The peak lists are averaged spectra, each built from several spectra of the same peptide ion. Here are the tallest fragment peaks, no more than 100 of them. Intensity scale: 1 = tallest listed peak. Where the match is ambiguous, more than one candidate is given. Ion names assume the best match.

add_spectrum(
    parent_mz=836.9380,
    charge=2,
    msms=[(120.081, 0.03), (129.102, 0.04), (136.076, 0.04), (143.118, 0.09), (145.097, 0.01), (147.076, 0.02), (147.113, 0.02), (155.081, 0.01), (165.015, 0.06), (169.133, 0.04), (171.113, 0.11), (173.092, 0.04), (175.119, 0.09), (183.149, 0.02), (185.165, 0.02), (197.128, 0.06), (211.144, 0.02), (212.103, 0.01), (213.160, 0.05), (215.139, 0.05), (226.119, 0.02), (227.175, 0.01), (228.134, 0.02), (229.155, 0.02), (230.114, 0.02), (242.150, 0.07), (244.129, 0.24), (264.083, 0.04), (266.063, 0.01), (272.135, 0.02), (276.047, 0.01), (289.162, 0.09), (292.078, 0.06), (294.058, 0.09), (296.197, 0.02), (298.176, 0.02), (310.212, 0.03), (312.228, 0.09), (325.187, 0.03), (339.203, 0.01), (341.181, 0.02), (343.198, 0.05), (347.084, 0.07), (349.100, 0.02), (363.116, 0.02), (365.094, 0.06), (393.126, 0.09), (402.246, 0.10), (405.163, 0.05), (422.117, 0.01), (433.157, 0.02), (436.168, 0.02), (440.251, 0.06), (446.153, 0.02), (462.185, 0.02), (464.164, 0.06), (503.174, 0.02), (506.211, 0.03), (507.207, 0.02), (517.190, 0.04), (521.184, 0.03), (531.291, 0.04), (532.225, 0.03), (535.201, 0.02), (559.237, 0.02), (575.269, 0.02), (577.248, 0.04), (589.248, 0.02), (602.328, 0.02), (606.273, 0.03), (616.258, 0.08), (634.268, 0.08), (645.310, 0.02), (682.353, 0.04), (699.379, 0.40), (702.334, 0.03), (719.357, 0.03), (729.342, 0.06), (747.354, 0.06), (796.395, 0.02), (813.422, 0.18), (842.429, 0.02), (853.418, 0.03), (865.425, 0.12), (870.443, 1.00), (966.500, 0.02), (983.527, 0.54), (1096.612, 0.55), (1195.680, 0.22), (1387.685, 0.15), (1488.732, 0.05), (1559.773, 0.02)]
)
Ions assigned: 175.119 y1, 289.162 y2, 402.246 y3, 531.291 y4, 602.328 y5, 699.379 y6, 813.422 y7, 870.443 y8, 983.527 y9, 1096.612 y10, 1195.680 y11, 171.113 b2, 242.150 b3, 343.198 b4, 272.135 y2-NH3, 682.353 y6-NH3, 796.395 y7-NH3, 853.418 y8-NH3, 966.500 y9-NH3, 325.187 b4-H2O, 143.118 a2, 145.097 int AT-CO, 155.081 int AT-H2O, 173.092 int AT, 185.165 int VL-CO, 212.103 int NP, 213.160 int VL, 227.175 int LL, 228.134 int IN
Peptide candidates:
- GIATC[+31.9898]VLLGNPAEINR | confident
Mods: dioxidation on C5; Formula: C70H121N21O24S; Calculated mass: 1671.8614 Da; Source protein: Phosphate acetyltransferase (pta, P0A9M8); Protein's organism: Escherichia coli; Order taken from the database: G1-I2

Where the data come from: The sample derives from Escherichia coli. Which fragmentation method? HCD.